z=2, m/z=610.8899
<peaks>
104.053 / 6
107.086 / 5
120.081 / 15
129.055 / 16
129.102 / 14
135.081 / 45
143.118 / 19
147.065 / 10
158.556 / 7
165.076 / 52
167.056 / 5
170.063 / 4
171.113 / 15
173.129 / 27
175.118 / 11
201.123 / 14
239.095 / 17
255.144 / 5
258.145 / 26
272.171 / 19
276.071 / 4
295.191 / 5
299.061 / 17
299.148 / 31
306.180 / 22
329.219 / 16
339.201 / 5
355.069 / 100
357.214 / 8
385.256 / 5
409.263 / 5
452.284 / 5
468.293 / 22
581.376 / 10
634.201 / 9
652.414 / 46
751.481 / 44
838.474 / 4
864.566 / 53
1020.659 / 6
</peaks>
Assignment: SLGVLVALPVPR - 0.99
Chemical formula: C57H101N15O14
Theoretical neutral mass: 1219.7652 Da
Explained intensity: 47%
Stretches of unproven order: S1-L2, P9-V10
Interpreted peaks:
<peaks>
104.053 / 6 <none>
107.086 / 5 <none>
120.081 / 15 <none>
129.055 / 16 <none>
129.102 / 14 <none>
135.081 / 45 <none>
143.118 / 19 <int. LG-CO>
147.065 / 10 <none>
158.556 / 7 <none>
165.076 / 52 <none>
167.056 / 5 <none>
170.063 / 4 <none>
171.113 / 15 <int. LG>
173.129 / 27 <a2>
175.118 / 11 <y1>
201.123 / 14 <b2>
239.095 / 17 <none>
255.144 / 5 <y2-NH3>
258.145 / 26 <b3>
272.171 / 19 <y2>
276.071 / 4 <none>
295.191 / 5 <none>
299.061 / 17 <none>
299.148 / 31 <none>
306.180 / 22 <none>
329.219 / 16 <a4>
339.201 / 5 <b4-H2O>
355.069 / 100 <none>
357.214 / 8 <b4>
385.256 / 5 <none>
409.263 / 5 <none>
452.284 / 5 <b5-H2O>
468.293 / 22 <y4>
581.376 / 10 <y5>
634.201 / 9 <none>
652.414 / 46 <y6>
751.481 / 44 <y7>
838.474 / 4 <none>
864.566 / 53 <y8>
1020.659 / 6 <y10>
</peaks>

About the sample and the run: The sample material stems from Homo sapiens. Conditions of this sample: strain: HCT116; material: cells; treatment: DSP crosslinking; extract: immunoprecipitation, on-bead tryptic digest. Cleaved with trypsin. What were the spectra measured on? Q Exactive Plus. Peaks come from MaxQuant's processed lists, in which most multiply charged fragments are given as 1+.